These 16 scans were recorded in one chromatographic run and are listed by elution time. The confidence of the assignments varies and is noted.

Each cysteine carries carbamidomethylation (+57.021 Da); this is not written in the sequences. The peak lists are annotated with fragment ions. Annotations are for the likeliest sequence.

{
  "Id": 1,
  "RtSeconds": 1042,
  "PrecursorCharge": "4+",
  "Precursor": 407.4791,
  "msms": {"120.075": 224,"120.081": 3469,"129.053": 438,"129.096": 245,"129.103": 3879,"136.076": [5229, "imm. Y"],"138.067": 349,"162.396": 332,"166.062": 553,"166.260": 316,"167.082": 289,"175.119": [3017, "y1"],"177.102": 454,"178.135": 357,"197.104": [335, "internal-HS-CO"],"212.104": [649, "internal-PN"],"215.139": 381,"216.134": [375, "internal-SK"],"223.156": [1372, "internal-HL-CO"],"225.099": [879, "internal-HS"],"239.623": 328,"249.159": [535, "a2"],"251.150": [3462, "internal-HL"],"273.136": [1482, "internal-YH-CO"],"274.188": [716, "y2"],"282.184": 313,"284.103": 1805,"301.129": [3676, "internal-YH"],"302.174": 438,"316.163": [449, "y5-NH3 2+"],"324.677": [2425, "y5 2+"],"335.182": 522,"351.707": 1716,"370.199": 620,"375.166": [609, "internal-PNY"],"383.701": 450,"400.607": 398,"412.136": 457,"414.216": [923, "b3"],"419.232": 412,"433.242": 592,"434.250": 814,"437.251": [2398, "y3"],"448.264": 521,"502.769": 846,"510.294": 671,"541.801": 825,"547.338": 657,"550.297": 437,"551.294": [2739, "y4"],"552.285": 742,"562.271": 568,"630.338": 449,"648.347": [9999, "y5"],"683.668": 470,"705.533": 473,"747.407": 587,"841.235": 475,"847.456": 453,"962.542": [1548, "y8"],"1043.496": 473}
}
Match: IYHLHSKVPNYVR as its M+1 isotope
Confidence: almost certain
Alternative assignments: nothing close
PTMs: none | Intensity explained: 60% | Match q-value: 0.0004

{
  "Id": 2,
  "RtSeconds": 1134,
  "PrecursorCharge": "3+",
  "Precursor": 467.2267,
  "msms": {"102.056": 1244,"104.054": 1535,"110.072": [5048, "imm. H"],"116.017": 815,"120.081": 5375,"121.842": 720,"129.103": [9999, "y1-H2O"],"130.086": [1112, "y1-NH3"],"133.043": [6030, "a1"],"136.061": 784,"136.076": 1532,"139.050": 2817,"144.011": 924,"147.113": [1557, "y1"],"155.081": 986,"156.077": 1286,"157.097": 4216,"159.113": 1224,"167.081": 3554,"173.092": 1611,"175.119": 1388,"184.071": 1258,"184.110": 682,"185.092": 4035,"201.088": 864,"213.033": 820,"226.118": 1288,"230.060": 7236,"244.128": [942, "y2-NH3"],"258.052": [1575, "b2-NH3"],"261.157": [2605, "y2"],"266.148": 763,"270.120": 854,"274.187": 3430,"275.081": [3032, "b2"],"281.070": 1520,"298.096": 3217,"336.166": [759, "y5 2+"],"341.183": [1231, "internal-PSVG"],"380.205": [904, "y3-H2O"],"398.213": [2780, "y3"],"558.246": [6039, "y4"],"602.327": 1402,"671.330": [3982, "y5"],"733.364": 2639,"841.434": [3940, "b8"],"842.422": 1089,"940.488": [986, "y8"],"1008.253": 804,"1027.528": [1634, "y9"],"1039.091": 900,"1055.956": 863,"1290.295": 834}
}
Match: CNPSVGLICHNK as its M+1 isotope
Confidence: almost certain
Alternative assignments: nothing close
PTMs: only the fixed ones | Intensity explained: 46% | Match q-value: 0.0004

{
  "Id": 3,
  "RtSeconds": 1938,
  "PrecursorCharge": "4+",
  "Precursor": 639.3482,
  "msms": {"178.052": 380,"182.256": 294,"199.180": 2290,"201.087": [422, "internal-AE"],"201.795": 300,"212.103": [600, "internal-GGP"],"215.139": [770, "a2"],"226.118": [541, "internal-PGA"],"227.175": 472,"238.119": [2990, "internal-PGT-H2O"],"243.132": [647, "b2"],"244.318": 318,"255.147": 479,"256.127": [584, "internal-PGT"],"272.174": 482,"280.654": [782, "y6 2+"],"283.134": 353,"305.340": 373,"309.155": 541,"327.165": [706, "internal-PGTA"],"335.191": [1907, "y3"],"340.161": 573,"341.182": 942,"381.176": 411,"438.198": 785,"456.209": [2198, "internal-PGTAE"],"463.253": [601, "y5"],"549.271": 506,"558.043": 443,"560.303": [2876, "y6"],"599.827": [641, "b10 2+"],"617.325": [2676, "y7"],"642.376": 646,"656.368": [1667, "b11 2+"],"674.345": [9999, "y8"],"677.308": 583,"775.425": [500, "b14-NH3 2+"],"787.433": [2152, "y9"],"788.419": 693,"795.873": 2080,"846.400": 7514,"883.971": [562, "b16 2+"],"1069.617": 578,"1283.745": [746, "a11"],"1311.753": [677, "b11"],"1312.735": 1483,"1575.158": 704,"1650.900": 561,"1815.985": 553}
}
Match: IEKQNTKWIGIPGTAEIGGPGASTK as its M+1 isotope
Confidence: highly likely
Alternative assignments: nothing close
PTMs: none | Intensity explained: 58% | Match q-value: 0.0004

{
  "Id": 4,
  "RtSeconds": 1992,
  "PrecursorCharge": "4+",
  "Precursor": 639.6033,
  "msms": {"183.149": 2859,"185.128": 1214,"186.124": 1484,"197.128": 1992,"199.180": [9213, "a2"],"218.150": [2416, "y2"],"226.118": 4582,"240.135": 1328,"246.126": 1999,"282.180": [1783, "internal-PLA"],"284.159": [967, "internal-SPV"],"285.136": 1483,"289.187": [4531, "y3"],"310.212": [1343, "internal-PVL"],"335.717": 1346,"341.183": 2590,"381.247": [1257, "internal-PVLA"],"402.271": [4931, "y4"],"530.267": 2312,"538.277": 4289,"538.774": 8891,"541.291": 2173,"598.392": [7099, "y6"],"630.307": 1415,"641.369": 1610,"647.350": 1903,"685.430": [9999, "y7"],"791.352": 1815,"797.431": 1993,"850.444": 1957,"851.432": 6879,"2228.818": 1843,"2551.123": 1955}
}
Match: LIKGFHAAGKPLAMCCISPVLAAK as its M+2 isotope
Confidence: about even
Alternative assignments: nothing close

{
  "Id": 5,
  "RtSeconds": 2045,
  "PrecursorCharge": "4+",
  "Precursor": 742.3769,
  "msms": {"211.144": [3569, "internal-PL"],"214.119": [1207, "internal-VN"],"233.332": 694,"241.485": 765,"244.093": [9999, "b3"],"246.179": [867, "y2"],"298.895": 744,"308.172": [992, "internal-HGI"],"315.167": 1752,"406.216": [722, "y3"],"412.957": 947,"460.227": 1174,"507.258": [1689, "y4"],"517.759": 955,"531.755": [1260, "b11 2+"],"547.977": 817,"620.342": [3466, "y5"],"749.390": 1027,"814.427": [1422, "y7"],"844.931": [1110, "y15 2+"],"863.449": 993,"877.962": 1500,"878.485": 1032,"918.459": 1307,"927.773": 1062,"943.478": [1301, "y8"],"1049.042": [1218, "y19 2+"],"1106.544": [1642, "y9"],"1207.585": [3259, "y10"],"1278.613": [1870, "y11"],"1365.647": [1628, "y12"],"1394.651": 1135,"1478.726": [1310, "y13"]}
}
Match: GADVNAPDKHGITPLLSATYEGHLTCVK as its M+2 isotope
Confidence: highly likely
Alternative assignments: nothing close
PTMs: only the fixed ones | Intensity explained: 71% | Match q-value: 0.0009

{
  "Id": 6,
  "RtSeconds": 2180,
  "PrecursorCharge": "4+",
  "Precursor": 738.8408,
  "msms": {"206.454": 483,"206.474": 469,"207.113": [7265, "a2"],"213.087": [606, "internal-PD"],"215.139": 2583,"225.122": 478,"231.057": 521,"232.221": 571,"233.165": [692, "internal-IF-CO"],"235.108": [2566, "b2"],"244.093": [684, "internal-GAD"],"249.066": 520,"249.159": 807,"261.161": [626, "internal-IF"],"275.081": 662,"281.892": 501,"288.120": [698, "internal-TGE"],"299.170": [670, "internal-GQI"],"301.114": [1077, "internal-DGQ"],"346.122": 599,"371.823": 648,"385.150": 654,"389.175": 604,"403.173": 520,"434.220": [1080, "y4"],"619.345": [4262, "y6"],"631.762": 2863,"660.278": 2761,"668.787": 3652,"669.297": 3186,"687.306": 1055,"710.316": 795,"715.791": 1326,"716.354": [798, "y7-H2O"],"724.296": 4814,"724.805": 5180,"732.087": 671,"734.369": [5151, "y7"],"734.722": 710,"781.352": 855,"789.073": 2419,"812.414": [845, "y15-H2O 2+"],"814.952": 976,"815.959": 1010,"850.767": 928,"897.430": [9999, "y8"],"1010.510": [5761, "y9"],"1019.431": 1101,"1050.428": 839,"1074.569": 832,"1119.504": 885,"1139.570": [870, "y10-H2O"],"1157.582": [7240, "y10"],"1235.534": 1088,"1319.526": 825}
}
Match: FSPDGN[+0.9840]RFCTAGADGQIFLYDGKTGEK
Confidence: more likely than not
Alternative assignments: FSPDGNRFCTAGADGQ[+0.9840]IFLYDGKTGEK (less likely)

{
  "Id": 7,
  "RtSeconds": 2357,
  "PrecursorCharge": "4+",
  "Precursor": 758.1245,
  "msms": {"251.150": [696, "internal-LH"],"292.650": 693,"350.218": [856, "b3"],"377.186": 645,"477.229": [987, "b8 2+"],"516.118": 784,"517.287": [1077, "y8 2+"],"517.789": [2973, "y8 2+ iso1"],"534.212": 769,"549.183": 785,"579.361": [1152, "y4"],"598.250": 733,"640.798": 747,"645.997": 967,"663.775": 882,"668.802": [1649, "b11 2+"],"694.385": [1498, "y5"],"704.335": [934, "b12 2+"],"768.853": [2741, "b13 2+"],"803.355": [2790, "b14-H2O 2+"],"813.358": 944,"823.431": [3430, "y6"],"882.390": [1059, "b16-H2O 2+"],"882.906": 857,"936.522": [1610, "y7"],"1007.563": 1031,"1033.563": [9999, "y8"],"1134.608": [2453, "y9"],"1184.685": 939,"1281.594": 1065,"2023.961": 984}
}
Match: VLHMDRNSYYGAESASITPLEDLYKR as its M+1 isotope
Confidence: highly likely
Alternative assignments: nothing close
PTMs: none | Intensity explained: 74% | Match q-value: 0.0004

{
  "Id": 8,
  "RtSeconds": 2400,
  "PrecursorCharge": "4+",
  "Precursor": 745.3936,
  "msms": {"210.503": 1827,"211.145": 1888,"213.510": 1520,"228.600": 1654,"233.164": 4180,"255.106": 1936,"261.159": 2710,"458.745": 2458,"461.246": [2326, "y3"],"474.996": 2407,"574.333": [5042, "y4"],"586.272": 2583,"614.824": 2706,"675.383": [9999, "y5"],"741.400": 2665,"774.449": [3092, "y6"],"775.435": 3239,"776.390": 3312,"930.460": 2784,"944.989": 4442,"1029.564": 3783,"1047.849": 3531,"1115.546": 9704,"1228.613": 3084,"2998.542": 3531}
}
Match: LSTATLKVGKEEVEVDSTGEEVTLWQK as its M+2 isotope
Confidence: about even
Alternative assignments: nothing close

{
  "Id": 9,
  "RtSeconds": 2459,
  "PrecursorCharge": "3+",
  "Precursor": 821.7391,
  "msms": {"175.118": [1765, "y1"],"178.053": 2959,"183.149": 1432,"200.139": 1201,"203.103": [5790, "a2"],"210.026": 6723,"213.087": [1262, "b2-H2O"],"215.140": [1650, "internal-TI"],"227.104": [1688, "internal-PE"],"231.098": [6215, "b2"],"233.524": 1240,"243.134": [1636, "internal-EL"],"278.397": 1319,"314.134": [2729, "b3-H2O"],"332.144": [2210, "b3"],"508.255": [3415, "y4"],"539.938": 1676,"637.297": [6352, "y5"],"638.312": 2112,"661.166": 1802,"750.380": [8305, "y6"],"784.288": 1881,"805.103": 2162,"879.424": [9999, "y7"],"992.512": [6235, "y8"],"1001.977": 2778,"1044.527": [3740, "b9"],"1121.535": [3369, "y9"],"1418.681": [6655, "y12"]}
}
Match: TETIQVEKDPEAELEIETMTR as its M+1 isotope
Confidence: almost certain
Alternative assignments: nothing close
PTMs: none | Intensity explained: 73% | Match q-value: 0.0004

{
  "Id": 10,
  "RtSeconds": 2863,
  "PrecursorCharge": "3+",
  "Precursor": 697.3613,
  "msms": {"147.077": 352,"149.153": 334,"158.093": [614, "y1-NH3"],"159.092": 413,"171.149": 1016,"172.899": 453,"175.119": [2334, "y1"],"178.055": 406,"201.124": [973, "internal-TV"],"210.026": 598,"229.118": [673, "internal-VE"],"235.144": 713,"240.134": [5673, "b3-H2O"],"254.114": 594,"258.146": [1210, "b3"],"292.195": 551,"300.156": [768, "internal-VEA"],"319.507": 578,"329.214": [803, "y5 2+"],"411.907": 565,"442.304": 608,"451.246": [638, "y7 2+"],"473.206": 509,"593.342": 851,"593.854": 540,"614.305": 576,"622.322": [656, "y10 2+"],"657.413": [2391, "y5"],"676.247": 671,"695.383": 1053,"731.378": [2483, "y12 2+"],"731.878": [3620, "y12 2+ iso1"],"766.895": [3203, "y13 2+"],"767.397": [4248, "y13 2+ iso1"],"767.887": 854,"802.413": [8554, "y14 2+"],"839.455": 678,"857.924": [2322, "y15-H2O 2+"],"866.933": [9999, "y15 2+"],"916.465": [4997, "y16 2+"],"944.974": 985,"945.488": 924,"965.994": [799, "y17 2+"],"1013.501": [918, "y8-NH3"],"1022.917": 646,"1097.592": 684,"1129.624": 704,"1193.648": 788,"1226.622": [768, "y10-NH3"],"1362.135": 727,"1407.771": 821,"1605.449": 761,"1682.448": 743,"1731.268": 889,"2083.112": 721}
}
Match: GTVVEAAAFNVEEDVNRLR as its M+1 isotope
Confidence: almost certain
Alternative assignments: nothing close
PTMs: none | Intensity explained: 72% | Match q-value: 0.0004

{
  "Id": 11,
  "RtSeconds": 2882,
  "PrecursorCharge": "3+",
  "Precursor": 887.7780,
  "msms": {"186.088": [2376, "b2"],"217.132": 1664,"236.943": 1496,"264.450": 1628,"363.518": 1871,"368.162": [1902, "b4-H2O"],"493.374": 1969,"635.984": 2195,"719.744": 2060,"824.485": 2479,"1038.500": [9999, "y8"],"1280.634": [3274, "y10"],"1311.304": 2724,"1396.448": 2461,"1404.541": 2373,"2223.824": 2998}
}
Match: NAEAWNKGPELAVELGELERFCK as its M+1 isotope
Confidence: about even
Alternative assignments: nothing close

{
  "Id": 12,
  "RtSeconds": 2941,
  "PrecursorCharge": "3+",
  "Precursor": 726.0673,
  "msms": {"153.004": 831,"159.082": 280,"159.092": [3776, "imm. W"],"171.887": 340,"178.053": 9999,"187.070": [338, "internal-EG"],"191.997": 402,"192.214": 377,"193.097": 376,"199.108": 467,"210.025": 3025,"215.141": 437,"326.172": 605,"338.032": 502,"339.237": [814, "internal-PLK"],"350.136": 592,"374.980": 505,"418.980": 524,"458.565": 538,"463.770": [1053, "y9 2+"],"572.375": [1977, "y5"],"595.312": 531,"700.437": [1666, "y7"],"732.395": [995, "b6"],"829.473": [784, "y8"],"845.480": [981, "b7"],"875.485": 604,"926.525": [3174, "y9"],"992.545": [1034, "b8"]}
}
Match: KEDLVFIFWAPEGAPLKSK as its M+1 isotope
Confidence: highly likely
Alternative assignments: nothing close
PTMs: none | Intensity explained: 44% | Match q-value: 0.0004

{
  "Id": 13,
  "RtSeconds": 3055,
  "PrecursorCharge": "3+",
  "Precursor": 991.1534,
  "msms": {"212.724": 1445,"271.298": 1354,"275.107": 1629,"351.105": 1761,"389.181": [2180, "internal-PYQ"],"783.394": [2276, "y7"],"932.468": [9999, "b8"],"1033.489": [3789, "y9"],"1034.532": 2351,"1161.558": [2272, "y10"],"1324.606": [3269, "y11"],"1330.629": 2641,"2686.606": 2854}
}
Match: RAMIVTMEPYQVNLYQSYTTFTGTR as its M+1 isotope
Confidence: about even
Alternative assignments: nothing close

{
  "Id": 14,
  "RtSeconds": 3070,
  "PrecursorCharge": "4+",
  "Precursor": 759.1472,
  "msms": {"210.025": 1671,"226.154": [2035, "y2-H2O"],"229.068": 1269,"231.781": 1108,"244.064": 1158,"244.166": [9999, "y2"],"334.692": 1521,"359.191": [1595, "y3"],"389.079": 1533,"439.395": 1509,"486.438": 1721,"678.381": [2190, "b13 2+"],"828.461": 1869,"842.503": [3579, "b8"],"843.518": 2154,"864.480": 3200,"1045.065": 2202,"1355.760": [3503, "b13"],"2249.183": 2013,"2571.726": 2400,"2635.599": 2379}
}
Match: RGLSITTIKQGAEPPTFTGWFQAWDPK as its M+1 isotope
Confidence: about even
Alternative assignments: nothing close

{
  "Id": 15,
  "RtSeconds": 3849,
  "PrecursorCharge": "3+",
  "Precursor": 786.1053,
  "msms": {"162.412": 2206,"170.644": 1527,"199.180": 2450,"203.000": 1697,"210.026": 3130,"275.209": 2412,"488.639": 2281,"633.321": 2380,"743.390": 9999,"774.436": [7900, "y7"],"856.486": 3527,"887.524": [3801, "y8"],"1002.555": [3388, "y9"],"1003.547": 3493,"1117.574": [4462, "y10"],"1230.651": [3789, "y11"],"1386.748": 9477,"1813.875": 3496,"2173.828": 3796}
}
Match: LYYKVEKISLDDLIEGSQLK as its M+2 isotope
Confidence: highly likely
Alternative assignments: nothing close
PTMs: none | Intensity explained: 31% | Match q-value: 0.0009

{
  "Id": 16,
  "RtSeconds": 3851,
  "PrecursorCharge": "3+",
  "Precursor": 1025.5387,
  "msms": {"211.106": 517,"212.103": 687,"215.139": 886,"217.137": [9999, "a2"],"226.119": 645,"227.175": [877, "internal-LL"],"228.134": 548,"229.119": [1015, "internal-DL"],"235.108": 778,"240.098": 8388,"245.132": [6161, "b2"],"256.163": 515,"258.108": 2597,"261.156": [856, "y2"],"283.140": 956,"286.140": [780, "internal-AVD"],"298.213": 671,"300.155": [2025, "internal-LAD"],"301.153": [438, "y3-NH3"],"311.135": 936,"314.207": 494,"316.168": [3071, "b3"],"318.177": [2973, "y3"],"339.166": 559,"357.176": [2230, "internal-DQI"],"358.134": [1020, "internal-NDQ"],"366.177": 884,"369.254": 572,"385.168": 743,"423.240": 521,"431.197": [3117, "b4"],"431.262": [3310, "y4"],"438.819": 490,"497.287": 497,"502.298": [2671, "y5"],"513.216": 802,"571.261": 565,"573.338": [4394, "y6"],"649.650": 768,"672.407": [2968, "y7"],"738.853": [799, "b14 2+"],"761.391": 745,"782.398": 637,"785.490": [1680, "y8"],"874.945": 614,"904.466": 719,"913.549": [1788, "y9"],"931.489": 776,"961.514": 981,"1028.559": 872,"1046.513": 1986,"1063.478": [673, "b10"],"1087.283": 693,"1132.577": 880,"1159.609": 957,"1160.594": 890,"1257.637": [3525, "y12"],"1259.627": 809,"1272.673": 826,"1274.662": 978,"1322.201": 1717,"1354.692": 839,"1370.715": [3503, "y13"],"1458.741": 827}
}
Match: MLADPTGEFTKAVDLLLDNDQIVAALGNK as its M+2 isotope
Confidence: almost certain
Alternative assignments: nothing close
PTMs: none | Intensity explained: 59% | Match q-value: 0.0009

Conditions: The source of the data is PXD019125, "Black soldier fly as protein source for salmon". Sample from Salmo salar. The sample: material: skin mucus; time: 7 weeks of feeding. Peptides were generated by digestion with trypsin. Run on Q Exactive, fragmented with HCD.